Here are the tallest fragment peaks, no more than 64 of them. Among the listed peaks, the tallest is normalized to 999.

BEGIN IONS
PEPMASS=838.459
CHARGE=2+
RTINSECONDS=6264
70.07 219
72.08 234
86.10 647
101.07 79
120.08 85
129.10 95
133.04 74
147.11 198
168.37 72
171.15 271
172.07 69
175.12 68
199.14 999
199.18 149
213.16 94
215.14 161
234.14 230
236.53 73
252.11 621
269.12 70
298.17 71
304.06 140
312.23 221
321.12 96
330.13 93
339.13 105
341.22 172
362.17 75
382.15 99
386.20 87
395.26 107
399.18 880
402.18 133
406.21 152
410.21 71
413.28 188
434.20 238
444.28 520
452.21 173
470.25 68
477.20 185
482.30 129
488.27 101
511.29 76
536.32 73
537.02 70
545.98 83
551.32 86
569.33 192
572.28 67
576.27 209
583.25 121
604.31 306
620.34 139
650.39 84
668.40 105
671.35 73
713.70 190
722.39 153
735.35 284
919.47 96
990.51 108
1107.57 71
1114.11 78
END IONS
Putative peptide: VVITSSVAAIMC[Carbamidomethyl]PISK
How sure: 99%
Calculated monoisotopic mass: 1674.9049 Da; Protein match: D-lactaldehyde dehydrogenase (CNAG_02182, J9VN11); Residues: 124-139; Species: Cryptococcus neoformans; Stretches of unproven order: S5-V7, A9-I10, P13-I14
Fragment annotation: [(70.07, "P immonium"), (72.08, "V immonium"), (86.10, "L/I immonium"), (129.10, "y(1)-H2O"), (133.04, "C(cam) immonium"), (147.11, "y(1)"), (171.15, "a(2)"), (199.14, "b(2)"), (213.16, "int. VI"), (215.14, "int. IT"), (234.14, "y(2)"), (298.17, "int. PIS"), (312.23, "b(3)"), (395.26, "b(4)-H2O"), (413.28, "b(4)"), (444.28, "y(4)"), (482.30, "b(5)-H2O"), (569.33, "b(6)-H2O"), (604.31, "y(5)"), (668.40, "b(7)-H2O"), (735.35, "y(6)"), (919.47, "y(8)"), (990.51, "y(9)")]

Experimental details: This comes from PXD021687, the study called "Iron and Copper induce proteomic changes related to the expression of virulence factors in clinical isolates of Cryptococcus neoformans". Sample: Cryptococcus neoformans VNI. The sample: strain: clinical isolate 2807 (VNI); material: cytoplasmic protein extract of yeast cells; medium: minimal medium. The protease used was trypsin. Data acquired on Q Exactive HF.